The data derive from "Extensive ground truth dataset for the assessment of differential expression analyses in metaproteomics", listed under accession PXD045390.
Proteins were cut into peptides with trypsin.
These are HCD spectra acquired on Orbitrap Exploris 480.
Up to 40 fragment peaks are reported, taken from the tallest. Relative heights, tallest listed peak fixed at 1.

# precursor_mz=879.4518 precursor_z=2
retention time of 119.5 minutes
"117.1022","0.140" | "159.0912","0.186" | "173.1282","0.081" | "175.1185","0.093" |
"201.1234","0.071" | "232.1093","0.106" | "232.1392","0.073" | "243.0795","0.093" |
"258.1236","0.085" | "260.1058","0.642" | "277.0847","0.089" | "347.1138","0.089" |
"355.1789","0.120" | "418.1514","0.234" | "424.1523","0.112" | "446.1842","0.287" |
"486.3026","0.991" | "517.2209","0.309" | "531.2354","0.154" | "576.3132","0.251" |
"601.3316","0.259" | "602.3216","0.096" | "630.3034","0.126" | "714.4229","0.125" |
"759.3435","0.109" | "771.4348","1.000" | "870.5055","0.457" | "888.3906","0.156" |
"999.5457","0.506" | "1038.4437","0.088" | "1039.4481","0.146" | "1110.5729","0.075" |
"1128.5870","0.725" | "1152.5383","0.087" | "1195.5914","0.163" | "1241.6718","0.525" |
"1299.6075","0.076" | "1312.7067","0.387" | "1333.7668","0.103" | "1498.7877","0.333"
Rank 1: VC(+57.02)WALEEVGLDPLTR
Confidence: 99%
Runners-up: nothing close
Formula: C78H124N20O24S
Precursor error: +4.1 ppm
Share of listed intensity explained: 80%
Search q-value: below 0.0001
Precursor neutral mass: 1756.889 Da
Labelled peaks:
m/z 771.4348: y7
m/z 486.3026: y4
m/z 1128.5870: y10
m/z 260.1058: b2
m/z 1241.6718: y11
m/z 999.5457: y9
m/z 870.5055: y8
m/z 1312.7067: y12
m/z 1498.7877: y13
m/z 517.2209: b4
m/z 446.1842: b3
m/z 601.3316: y5
m/z 418.1514: int. C(+57.02)WA
m/z 159.0912: imm. W
m/z 888.3906: b7
m/z 531.2354: int. C(+57.02)WAL
m/z 630.3034: b5
m/z 759.3435: b6
m/z 232.1093: a2
m/z 175.1185: y1
m/z 347.1138: int. C(+57.02)W
m/z 258.1236: int. WA
m/z 1110.5729: y10-H2O